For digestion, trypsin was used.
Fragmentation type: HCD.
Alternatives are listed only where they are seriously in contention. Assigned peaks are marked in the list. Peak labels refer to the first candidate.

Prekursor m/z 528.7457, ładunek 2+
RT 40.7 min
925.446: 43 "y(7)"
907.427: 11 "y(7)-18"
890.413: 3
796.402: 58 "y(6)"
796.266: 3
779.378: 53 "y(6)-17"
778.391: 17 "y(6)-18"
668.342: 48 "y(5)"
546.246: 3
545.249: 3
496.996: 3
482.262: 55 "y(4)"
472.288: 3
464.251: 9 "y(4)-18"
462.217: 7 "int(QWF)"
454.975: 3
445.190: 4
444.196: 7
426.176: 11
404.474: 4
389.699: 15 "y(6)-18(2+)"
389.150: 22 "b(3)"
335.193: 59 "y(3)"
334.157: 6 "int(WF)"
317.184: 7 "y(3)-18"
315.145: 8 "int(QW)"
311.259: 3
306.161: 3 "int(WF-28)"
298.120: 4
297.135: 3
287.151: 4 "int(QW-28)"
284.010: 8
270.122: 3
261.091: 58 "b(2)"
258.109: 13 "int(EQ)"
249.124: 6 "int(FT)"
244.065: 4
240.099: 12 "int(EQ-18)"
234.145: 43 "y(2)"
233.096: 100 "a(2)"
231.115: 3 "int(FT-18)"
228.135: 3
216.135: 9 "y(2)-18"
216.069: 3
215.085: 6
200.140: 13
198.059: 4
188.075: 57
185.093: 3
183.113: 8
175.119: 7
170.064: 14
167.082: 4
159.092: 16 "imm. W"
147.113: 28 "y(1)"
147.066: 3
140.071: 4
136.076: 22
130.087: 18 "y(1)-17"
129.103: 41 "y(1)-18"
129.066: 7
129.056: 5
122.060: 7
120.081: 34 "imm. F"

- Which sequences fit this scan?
  MEQWFTSK
Est. probability: 0.99

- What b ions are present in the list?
  b2 and b3.

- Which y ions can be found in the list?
  y1, y2, y3, y4, y5, y6 and y7.

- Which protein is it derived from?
  Nuclear envelope integral membrane protein 2 (NEMP2, A6NFY4), residues 320 to 327.

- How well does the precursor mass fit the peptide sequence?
  m/z calculated: 528.7446. Resulting error: +2.1 ppm.